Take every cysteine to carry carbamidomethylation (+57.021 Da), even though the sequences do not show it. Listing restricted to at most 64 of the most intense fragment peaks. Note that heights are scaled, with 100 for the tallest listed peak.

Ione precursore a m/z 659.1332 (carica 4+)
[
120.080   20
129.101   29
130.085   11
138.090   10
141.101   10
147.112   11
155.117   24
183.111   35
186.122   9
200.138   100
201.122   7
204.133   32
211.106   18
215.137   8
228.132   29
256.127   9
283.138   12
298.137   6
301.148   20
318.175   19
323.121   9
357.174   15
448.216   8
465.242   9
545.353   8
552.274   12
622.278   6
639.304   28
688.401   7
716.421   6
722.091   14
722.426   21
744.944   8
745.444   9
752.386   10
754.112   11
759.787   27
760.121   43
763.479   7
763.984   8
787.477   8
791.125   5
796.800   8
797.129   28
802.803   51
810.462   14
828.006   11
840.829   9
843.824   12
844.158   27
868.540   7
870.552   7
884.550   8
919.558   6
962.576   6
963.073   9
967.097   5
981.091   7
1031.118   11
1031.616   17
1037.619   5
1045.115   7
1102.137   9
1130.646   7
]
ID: NLEIFRLKMILRLLQISSFNGK
ID confidence: 0.99
Mods: none
Precursor mass error: -8.1 ppm
Matched intensity: 66%
Peak assignments:
[
120.080   20 imm(F)
129.101   29 y1-H2O
130.085   11 y1-NH3
138.090   10 n/a
141.101   10 n/a
147.112   11 y1
155.117   24 n/a
183.111   35 IS-H2O internal
186.122   9 y2-H2O
200.138   100 a2
201.122   7 IS internal
204.133   32 y2
211.106   18 b2-NH3
215.137   8 n/a
228.132   29 b2
256.127   9 n/a
283.138   12 n/a
298.137   6 n/a
301.148   20 y3-NH3
318.175   19 y3
323.121   9 n/a
357.174   15 b3
448.216   8 y4-NH3
465.242   9 y4
545.353   8 FRLK internal
552.274   12 y5
622.278   6 y6-NH3
639.304   28 y6
688.401   7 y12++
716.421   6 n/a
722.091   14 y18+++
722.426   21 y18+++ 13C
744.944   8 y13++
745.444   9 y13++ 13C
752.386   10 y7
754.112   11 n/a
759.787   27 y19+++
760.121   43 y19+++ 13C
763.479   7 n/a
763.984   8 n/a
787.477   8 n/a
791.125   5 n/a
796.800   8 n/a
797.129   28 n/a
802.803   51 y20+++
810.462   14 y14++
828.006   11 n/a
840.829   9 n/a
843.824   12 n/a
844.158   27 n/a
868.540   7 b14-H2O++
870.552   7 n/a
884.550   8 n/a
919.558   6 n/a
962.576   6 n/a
963.073   9 n/a
967.097   5 n/a
981.091   7 n/a
1031.118   11 n/a
1031.616   17 n/a
1037.619   5 n/a
1045.115   7 n/a
1102.137   9 n/a
1130.646   7 n/a
]

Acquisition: The sample comes from Homo sapiens. Cleaved with trypsin. Ions fragmented via HCD.